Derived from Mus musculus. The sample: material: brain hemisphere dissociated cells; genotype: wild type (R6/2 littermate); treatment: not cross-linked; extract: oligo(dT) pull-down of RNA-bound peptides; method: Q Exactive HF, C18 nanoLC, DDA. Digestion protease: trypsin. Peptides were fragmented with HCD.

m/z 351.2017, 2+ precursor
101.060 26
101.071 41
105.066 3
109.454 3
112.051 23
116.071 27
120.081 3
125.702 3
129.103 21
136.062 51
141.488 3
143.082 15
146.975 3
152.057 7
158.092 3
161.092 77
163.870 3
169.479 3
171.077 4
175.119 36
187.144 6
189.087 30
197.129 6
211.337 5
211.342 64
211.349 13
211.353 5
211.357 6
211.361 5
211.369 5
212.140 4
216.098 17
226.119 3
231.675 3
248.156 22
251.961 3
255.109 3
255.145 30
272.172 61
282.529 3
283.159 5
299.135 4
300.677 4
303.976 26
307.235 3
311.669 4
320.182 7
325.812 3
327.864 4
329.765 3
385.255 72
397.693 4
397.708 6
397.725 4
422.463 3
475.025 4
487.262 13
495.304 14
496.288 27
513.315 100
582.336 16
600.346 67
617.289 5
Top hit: TSAGIPR
Assignment confidence: 40%
Runners-up: TSAIGPR [25%]
The order of two neighbouring residues is in doubt.
Fragment ions, assuming the first: y(5) = 513.315 | a(2) = 161.092 | y(3) = 385.255 | y(6) = 600.346 | y(2) = 272.172 | y(1) = 175.119 | b(2) = 189.087 | y(2)-NH3 = 255.145 | y(5)-NH3 = 496.288 | internal SAG = 216.098 | y(6)-H2O = 582.336 | b(4)-H2O = 299.135 | b(2)-H2O = 171.077 | y(6)++ = 300.677 | y(1)-NH3 = 158.092